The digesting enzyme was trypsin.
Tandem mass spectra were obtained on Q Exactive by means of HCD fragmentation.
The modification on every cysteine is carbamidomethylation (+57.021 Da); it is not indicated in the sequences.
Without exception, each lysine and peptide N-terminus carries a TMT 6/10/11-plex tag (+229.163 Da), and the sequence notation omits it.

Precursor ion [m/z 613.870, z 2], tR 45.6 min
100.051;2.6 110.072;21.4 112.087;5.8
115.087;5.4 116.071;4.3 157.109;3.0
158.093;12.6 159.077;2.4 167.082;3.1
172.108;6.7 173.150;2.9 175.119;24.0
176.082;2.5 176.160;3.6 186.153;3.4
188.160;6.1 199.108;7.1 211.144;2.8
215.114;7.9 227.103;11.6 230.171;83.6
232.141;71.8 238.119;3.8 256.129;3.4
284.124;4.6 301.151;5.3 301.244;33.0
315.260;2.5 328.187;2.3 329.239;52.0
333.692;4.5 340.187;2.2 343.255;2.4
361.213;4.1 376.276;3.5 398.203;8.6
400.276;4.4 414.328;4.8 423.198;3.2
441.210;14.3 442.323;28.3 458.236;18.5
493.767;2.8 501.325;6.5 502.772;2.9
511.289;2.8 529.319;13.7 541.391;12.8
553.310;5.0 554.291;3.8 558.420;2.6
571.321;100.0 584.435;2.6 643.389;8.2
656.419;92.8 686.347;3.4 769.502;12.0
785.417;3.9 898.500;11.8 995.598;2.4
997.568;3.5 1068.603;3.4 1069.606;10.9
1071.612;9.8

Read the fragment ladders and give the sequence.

Precursor m/z 613.870, charge 2+, neutral mass 1225.725 Da.

y-ion series, C-terminus onward, starting at 19.018 (water plus a proton):
y1 175.119: +156.101 = R
y2 232.141: +57.022 = G
y4 458.236: +226.095 = a gap (could be E + P, in either order)
y5 571.321: +113.085 = L/I
y6 686.347: +115.026 = D
y7 785.417: +99.070 = V
y8 898.500: +113.083 = L/I
How far from the last y ion to MH+? 328.23 = V with the terminal +229.16

The b-ion series, read from the N-terminus, with a start of 1.007 (one proton):
b1 329.239: +328.232 = V with the terminal +229.16
b2 442.323: +113.084 = L/I
b3 541.391: +99.068 = V
b4 656.419: +115.028 = D
b5 769.502: +113.083 = L/I
b7 995.598: +226.096 = a gap (could be E + P, in either order)
How far from the last b ion to MH+ minus water? 213.12 = a gap (could be G + R, or N + V, in either order)

Together the steps give VLVDL[226.096]GR, with each open stretch written as its mass. Read L as L or I.

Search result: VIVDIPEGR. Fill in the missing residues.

226.096: PE, 226.095 by calculation
Peptide mass: 1225.723 Da (calculated).

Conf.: confident
Peak identities:
112.087,imm. R-NH3
157.109,y_1-H2O+
158.093,y_1-NH3+
175.119,y_1+
199.108,int PE-CO
211.144,int IP
215.114,y_2-NH3+
227.103,int PE
230.171,intact tag
232.141,y_2+
284.124,int PEG
301.244,a_1+
328.187,int IVD
329.239,b_1+
340.187,int IPE
414.328,a_2+
441.210,y_4-NH3+
442.323,b_2+
458.236,y_4+
541.391,b_3+
553.310,y_5-H2O+
554.291,y_5-NH3+
571.321,y_5+
656.419,b_4+
686.347,y_6+
769.502,b_5+
785.417,y_7+
898.500,y_8+
995.598,b_7+